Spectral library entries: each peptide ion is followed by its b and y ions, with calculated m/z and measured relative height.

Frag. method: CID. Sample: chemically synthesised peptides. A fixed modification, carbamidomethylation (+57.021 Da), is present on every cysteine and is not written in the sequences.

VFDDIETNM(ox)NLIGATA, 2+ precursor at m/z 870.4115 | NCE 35
262.140	1	y3
319.161	3	y4
362.171	3	b3
432.245	4	y5
477.198	2	b4
545.329	16	y6
590.282	29	b5
659.372	10	y7
719.325	88	b6
806.408	14	y8
820.372	19	b7
920.451	24	y9
934.415	3	b8
1021.498	100	y10
1081.451	9	b9
1150.541	38	y11
1195.494	6	b10
1263.625	4	y12
1308.578	20	b11
1378.652	2	y13
1421.662	35	b12
1478.683	16	b13
1493.679	2	y14
1549.720	33	b14
1640.747	2	y15

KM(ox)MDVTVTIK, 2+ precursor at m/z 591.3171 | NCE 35
260.197	12	y2
276.138	7	b2
281.184	1	y5++
311.140	1	b5++
330.718	1	y6++
361.245	21	y3
388.232	2	y7++
407.178	4	b3
411.198	3	b7++
460.313	6	y4
461.722	7	b8++
518.264	5	b9++
522.205	20	b4
527.270	29	y9++
561.361	21	y5
621.273	11	b5
660.429	40	y6
722.321	7	b6
775.456	25	y7
821.390	18	b7
906.496	71	y8
922.437	20	b8
1035.521	25	b9
1053.532	100	y9

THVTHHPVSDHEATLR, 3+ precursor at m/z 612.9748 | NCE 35
175.119	1	y1
195.129	5	y3++
220.119	1	b4++
239.114	18	b2
288.203	1	y2
288.648	1	b5++
295.169	1	y5++
338.182	11	b3
357.178	2	b6++
363.698	5	y6++
389.251	1	y3
405.704	1	b7++
421.212	2	y7++
439.230	2	b4
455.238	4	b8++
460.288	8	y4
464.728	5	y8++
498.754	1	b9++
514.262	1	y9++
556.268	8	b10++
562.788	28	y10++
576.289	4	b5
589.330	5	y5
624.797	2	b11++
631.318	10	y11++
689.318	7	b12++
699.847	12	y12++
713.348	16	b6
724.837	1	b13++
726.389	14	y6
750.371	36	y13++
775.361	1	b14++
799.905	100	y14++
810.401	1	b7
831.903	1	b15++
841.416	3	y7
868.435	1	y15++
909.469	1	b8
928.448	14	y8
996.501	1	b9
1027.517	2	y9
1111.528	3	b10
1124.569	19	y10
1248.587	1	b11
1261.628	2	y11

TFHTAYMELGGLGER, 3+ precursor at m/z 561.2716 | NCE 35
175.119	3	y1
181.095	1	y3++
193.595	1	b3++
244.119	1	b4++
249.123	1	b2
266.148	1	y5++
279.637	1	b5++
294.659	3	y6++
304.162	3	y2
351.201	14	y7++
361.169	40	b6++
361.183	40	y3
386.182	2	b3
415.722	4	y8++
426.689	3	b7++
474.267	8	y4
481.242	2	y9++
487.230	2	b4
491.210	18	b8++
531.289	34	y5
547.752	100	b9++
576.263	25	b10++
588.310	74	y6
598.292	1	y11++
604.774	18	b11++
648.816	2	y12++
661.316	57	b12++
701.394	9	y7
717.346	4	y13++
721.330	3	b6
830.437	3	y8
852.371	3	b7
981.413	9	b8
1094.498	1	b9
1195.578	1	y11
1208.541	1	b11

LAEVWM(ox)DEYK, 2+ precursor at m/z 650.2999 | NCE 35
185.128	4	b2
310.176	9	y2
314.171	21	b3
351.144	1	y5++
413.239	17	b4
439.219	3	y3
444.184	7	y6++
493.718	2	y7++
554.246	14	y4
558.239	16	y8++
593.758	7	y9++
599.319	9	b5
701.281	26	y5
746.354	6	b6
861.381	4	b7
887.360	100	y6
986.429	39	y7
990.424	9	b8
1115.471	33	y8
1153.487	7	b9
1186.509	5	y9

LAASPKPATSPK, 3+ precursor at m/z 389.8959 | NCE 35
147.113	1	y1
166.102	1	y3++
185.128	14	b2
216.626	1	y4++
244.166	1	y2
252.145	1	y5++
256.166	1	b3
284.676	1	b6++
300.671	6	y6++
331.198	1	y3
333.203	1	b7++
343.198	1	b4
364.719	1	y7++
368.721	1	b8++
413.245	8	y8++
432.245	1	y4
440.250	1	b5
456.761	9	y9++
462.761	1	b10++
492.280	100	y10++
503.282	1	y5
511.287	1	b11++
527.798	43	y11++
568.345	1	b6
600.335	3	y6
665.398	1	b7
728.430	1	y7
736.435	1	b8
825.483	1	y8
837.483	1	b9
912.515	1	y9
924.515	1	b10

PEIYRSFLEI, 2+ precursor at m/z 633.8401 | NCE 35
227.103	7	b2
261.145	3	y2
330.179	1	b5++
340.187	4	b3
374.229	2	y3
382.719	1	y6++
447.229	5	b7++
503.250	2	b4
503.771	8	b8++
521.297	2	y4
568.293	100	b9++
585.314	1	y9++
608.329	1	y5
659.351	6	b5
746.383	2	b6
764.430	3	y6
893.452	10	b7
927.493	9	y7
1006.536	24	b8
1040.578	16	y8
1135.578	6	b9
1169.620	2	y9

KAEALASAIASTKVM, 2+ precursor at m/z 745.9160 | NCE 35
249.127	1	y2
329.182	3	b3
336.190	1	b7++
375.215	1	y7++
377.222	2	y3
400.219	2	b4
428.250	1	b9++
454.250	1	y9++
463.769	1	b10++
478.269	3	y4
507.285	1	b11++
513.303	8	b5
546.310	1	y11++
557.809	1	b12++
565.301	5	y5
581.829	1	y12++
584.340	9	b6
621.856	7	b13++
636.339	10	y6
646.350	1	y13++
671.372	100	b7
671.390	100	b14++
742.409	1	b8
749.423	1	y7
820.460	3	y8
855.493	16	b9
907.492	7	y9
926.531	13	b10
978.529	10	y10
1013.563	9	b11
1091.613	4	y11
1114.610	16	b12
1162.650	3	y12
1242.705	7	b13
1291.693	3	y13
1341.774	1	b14
1362.730	3	y14

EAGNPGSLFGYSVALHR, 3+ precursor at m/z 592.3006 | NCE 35
175.119	1	y1
201.087	1	b2
213.135	1	y3++
248.653	1	y4++
258.108	1	b3
298.187	1	y5++
312.178	1	y2
341.703	1	y6++
372.151	1	b4
423.235	1	y7++
425.262	1	y3
451.746	3	y8++
469.204	10	b5
496.299	1	y4
525.280	4	y9++
526.226	8	b6
595.367	1	y5
613.258	1	b7
625.338	6	y11++
653.849	4	y12++
682.399	1	y6
702.375	100	y13++
726.342	1	b8
759.397	1	y14++
787.907	9	y15++
800.891	1	b16++
823.426	1	y16++
845.463	1	y7
873.410	1	b9
902.484	1	y8
930.432	1	b10
1049.553	1	y9
1093.495	1	b11
1162.637	1	y10
1279.595	1	b13

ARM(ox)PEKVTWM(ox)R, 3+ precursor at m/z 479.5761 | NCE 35
175.119	5	y1
188.094	1	b3++
228.146	6	b2
236.620	1	b4++
254.620	1	y3++
301.142	4	b5++
305.144	4	y4++
322.154	6	y2
354.679	15	y5++
365.189	7	b6++
375.181	16	b3
414.723	76	b7++
418.726	12	y6++
465.247	15	b8++
472.234	1	b4
483.247	1	y7++
508.234	38	y3
531.774	5	y8++
558.287	3	b9++
601.276	45	b5
605.291	6	y9++
609.281	100	y4
631.805	4	b10++
683.342	1	y10++
708.350	34	y5
729.371	26	b6
828.440	2	b7
836.445	4	y6
929.487	1	b8
965.487	1	y7
1062.540	1	y8
1115.567	1	b9

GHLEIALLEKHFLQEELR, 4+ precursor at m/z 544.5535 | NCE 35
175.119	4	y1
195.088	17	b2
209.126	1	y3++
219.111	1	b4++
273.648	1	y4++
275.653	1	b5++
288.203	32	y2
308.172	8	b3
311.171	5	b6++
337.677	4	y5++
367.713	6	b7++
368.885	1	b10+++
394.219	5	y6++
400.556	6	y9+++
414.572	1	b11+++
417.246	12	y3
424.255	4	b8++
437.214	11	b4
443.570	3	y10+++
463.594	7	b12+++
467.753	5	y7++
481.265	22	y11+++
488.777	2	b9++
501.289	14	b13+++
536.283	100	y8++
550.298	9	b5
580.333	9	y14+++
600.330	12	y9++
621.336	54	b6
621.354	54	b11++
623.347	22	y15+++
630.004	19	b16+++
664.852	47	y10++
674.347	50	y5
694.888	21	b12++
706.728	2	y17+++
721.394	77	y11++
734.420	37	b7
751.430	14	b13++
777.936	31	y12++
787.431	8	y6
813.454	12	y13++
815.459	4	b14++
847.504	6	b8
869.996	9	y14++
879.981	2	b15++
934.499	6	y7
934.517	6	y15++
944.502	1	b16++
976.546	2	b9
991.060	1	y16++
1071.558	5	y8
1104.641	1	b10
1199.653	1	y9
1241.700	1	b11
1328.696	1	y10
1388.769	1	b12
1501.853	1	b13

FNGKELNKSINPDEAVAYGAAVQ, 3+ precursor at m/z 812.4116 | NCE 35
246.145	1	y2
262.119	1	b2
288.642	1	b5++
317.182	1	y3
319.140	1	b3
345.184	1	b6++
388.219	1	y4
445.241	2	y5
447.235	1	b4
466.253	1	b8++
566.311	1	b10++
576.278	1	b5
608.304	4	y6
623.333	4	b11++
671.859	1	b12++
679.341	3	y7
689.362	2	b6
729.373	4	b13++
778.409	4	y8
803.405	15	b7
816.915	1	y16++
829.413	3	b15++
873.936	1	y17++
878.947	9	b16++
914.465	11	b17++
930.479	1	y18++
931.500	1	b8
978.489	1	y10
995.000	2	y19++
995.997	13	b18++
1018.532	1	b9
1024.508	5	b19++
1059.047	1	y20++
1060.026	14	b20++
1087.558	5	y21++
1093.516	1	y11
1095.545	69	b21++
1131.616	1	b10
1145.079	100	b22++
1190.569	1	y12
1245.659	1	b11
1304.612	1	y13
1417.696	1	y14
1457.738	1	b13

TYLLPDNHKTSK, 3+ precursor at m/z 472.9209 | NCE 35
147.113	1	y1
168.100	1	y3++
232.147	1	y4++
234.145	1	y2
265.118	22	b2
300.677	1	y5++
335.193	1	y3
357.698	6	y6++
378.202	8	b3
415.212	7	y7++
463.287	1	y4
463.738	41	y8++
491.286	3	b4
520.280	27	y9++
576.822	100	y10++
588.339	2	b5
592.309	1	b10++
635.825	2	b11++
658.354	4	y11++
703.366	1	b6
714.389	1	y6
817.409	1	b7
829.416	1	y7
926.469	1	y8
1152.637	1	y10

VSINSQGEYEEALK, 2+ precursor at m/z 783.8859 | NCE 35
260.197	4	y2
300.192	1	b3
331.234	9	y3
414.235	8	b4
441.216	3	y7++
460.277	15	y4
501.267	3	b5
533.756	5	y9++
577.272	4	y10++
589.319	17	y5
629.325	18	b6
634.294	11	y11++
686.347	5	b7
690.836	74	y12++
734.352	29	y13++
752.383	99	y6
815.389	6	b8
881.425	14	y7
938.447	100	y8
978.453	5	b9
1066.505	28	y9
1107.495	4	b10
1153.537	55	y10
1236.538	7	b11
1267.580	37	y11
1307.575	8	b12
1380.664	2	y12
1420.659	13	b13
1467.696	2	y13